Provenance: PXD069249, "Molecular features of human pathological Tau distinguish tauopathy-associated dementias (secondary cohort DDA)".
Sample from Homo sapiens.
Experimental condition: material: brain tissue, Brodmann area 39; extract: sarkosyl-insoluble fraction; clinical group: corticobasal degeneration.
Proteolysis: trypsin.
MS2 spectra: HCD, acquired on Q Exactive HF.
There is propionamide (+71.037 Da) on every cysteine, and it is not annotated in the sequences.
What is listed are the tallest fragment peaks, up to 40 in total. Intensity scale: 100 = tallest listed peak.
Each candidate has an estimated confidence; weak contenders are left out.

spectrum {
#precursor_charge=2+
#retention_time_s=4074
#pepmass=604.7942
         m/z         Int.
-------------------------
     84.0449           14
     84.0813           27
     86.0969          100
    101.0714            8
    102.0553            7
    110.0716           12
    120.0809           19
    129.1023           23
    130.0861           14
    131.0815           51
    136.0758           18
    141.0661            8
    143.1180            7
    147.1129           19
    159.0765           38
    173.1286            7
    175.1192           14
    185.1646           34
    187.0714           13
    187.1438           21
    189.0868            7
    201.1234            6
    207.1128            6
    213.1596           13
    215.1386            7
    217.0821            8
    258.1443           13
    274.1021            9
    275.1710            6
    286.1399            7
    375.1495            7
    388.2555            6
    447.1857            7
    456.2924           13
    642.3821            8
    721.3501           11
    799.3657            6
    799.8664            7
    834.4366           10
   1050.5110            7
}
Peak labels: immonium Q-NH3 84.0449 | immonium K-NH3 84.0813 | immonium L/I 86.0969 | immonium Q 101.0714 | y1-H2O 129.1023 | y1-NH3 130.0861 | a2 131.0815 | b2-H2O 141.0661 | y1 147.1129 | b2 159.0765 | internal AD 187.0714 | internal TL-CO 187.1438 | internal DT-CO 189.0868 | internal TL 215.1386 | internal DT 217.0821 | y2-NH3 258.1443 | b3 274.1021 | y2 275.1710 | b4 375.1495 | y3 388.2555 | internal LW[Dioxidation]D 447.1857 | y5 721.3501 | y6 834.4366 | y8 1050.5110
First choice: SADTLW[Dioxidation]DIQK [highly likely, 90%]
Mods: dioxidation on W6 | Molecular formula: C52H81N13O20 | Calculated mass: 1207.5721 Da | Explained intensity: 70% | Backbone bonds with an ion: 7 of 9 | Species: Homo sapiens | Residues whose order the peaks leave open: S1-A2, W6-D7